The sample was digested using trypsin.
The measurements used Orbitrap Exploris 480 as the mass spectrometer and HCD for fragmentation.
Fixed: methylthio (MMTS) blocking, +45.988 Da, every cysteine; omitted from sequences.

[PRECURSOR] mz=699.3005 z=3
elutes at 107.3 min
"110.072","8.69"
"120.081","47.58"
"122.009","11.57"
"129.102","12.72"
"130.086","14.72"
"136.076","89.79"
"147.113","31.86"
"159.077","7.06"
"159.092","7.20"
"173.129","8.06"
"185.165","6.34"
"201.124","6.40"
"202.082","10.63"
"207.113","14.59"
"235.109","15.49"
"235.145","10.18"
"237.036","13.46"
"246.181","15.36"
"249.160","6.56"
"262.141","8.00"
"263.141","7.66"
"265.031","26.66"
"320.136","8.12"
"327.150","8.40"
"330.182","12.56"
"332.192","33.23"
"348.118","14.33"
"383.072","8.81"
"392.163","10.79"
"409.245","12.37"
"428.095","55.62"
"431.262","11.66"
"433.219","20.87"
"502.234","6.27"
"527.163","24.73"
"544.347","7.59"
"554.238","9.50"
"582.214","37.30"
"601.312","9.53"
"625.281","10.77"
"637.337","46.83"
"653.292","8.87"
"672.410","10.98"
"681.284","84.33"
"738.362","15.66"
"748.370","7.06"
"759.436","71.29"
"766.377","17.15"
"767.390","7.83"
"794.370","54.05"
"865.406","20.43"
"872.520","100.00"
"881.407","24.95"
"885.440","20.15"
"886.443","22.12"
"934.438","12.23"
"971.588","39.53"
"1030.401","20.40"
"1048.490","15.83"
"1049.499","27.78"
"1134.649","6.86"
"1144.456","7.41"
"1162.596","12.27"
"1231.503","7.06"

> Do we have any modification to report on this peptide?
Yes, it carries cyclisation to pyroglutamate on the N-terminus.

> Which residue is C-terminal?
That is lysine (K).

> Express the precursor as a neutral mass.
A neutral mass of 2094.880 Da follows from (m/z − 1.00728) × 3.

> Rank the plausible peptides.
(pyro)-QAHLCVLASNCDEPMYVK - firm, 99%

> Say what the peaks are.
147.113 -> y1 | 246.181 -> y2 | 409.245 -> y3 | 637.337 -> y5 | 766.377 -> y6 | 881.407 -> y7 | 1030.401 -> y8 | 1144.456 -> y9 | 320.136 -> b3 | 433.219 -> b4 | 582.214 -> b5 | 681.284 -> b6 | 794.370 -> b7 | 865.406 -> b8 | 129.102 -> y1-H2O | 130.086 -> y1-NH3 | 748.370 -> y6-H2O | 934.438 -> b9-H2O | 653.292 -> a6 | 159.077 -> int. AS | 202.082 -> int. SN | 235.145 -> int. YV-CO | 263.141 -> int. YV | 392.163 -> int. PMY | 110.072 -> Imm-H | 136.076 -> Imm-Y
Looks chimeric with: DCYVLSQLVGQK [z=2] - 265.031 -> b2 | 332.192 -> y3 | 428.095 -> b3 | 431.262 -> y4 | 527.163 -> b4 | 544.347 -> y5 | 759.436 -> y7 | 872.520 -> y8 | 971.588 -> y9 | 1134.649 -> y10